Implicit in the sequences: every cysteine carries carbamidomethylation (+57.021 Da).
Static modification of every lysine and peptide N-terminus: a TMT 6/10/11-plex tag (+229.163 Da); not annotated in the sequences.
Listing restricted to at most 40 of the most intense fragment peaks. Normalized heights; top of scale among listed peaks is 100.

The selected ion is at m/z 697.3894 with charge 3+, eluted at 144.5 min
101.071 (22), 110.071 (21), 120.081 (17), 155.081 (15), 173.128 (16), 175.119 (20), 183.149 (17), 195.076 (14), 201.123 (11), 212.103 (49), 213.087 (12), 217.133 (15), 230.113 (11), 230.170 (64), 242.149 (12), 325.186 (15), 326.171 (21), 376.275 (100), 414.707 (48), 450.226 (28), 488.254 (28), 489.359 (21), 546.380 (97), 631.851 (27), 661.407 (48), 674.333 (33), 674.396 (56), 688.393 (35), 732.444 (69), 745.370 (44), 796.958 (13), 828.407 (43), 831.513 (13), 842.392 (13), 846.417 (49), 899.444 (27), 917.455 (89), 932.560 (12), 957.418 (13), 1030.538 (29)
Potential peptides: {"EEWATAIQTVADGLK": "secure, 99%"}
Modifications: only the fixed ones
Bond coverage: 13 of 14
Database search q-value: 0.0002
Protein match: RAC-alpha serine/threonine-protein kinase (Akt1, P31750)
Organism: Mus musculus
Order not shown by the fragments: E1-E2
Matched peaks: 101.071 -> imm. Q; 173.128 -> TV-CO internal; 201.123 -> TV internal; 212.103 -> QT-H2O internal; 230.113 -> QT internal; 230.170 -> cleaved tag; 242.149 -> IQ internal; 376.275 -> y1+; 488.254 -> b2+; 489.359 -> y2+; 546.380 -> y3+; 661.407 -> y4+; 674.333 -> b3+; 732.444 -> y5+; 745.370 -> b4+; 828.407 -> b5-H2O+; 831.513 -> y6+; 846.417 -> b5+; 899.444 -> b6-H2O+; 917.455 -> b6+; 932.560 -> y7+; 1030.538 -> b7+

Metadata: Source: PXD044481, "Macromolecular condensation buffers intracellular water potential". Biological source: Mus musculus. The sample: material: primary lung fibroblasts; tmt channels: control, hypoosmotic, hyperosmotic, low temperature, high temperature (duplicates) mixed in one run. The peptides come from proteins digested with trypsin. Acquisition details: instrument Q Exactive, fragmentation HCD.